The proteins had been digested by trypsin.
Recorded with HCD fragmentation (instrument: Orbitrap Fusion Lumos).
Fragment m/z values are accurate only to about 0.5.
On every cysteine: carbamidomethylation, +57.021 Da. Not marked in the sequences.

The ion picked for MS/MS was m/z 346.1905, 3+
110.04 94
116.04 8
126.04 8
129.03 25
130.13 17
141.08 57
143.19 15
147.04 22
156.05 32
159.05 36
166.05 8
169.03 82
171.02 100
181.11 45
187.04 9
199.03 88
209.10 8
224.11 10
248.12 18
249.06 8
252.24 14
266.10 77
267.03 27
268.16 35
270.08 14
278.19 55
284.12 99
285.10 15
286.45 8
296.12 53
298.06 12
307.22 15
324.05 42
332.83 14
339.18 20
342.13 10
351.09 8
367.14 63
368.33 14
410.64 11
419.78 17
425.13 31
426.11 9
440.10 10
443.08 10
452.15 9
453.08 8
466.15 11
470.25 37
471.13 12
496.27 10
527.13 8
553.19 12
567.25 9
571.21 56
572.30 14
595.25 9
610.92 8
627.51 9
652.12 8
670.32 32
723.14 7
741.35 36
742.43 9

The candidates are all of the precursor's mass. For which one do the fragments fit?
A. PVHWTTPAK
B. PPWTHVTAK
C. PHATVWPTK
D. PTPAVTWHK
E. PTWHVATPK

Which one? D, PTPAVTWHK.

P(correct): 99%
Annotation: 110.04: H immonium, 129.03: y1-H2O, 147.04: y1, 159.05: W immonium, 171.02: a2, 199.03: b2, 266.10: y2-H2O, 268.16: a3, 284.12: y2, 286.45: y4++, 296.12: b3, 367.14: b4, 368.33: b4 isotope, 419.78: y7++, 452.15: y3-H2O, 466.15: b5, 470.25: y3, 471.13: y3 isotope, 567.25: b6, 571.21: y4, 572.30: y4 isotope, 670.32: y5, 741.35: y6, 742.43: y6 isotope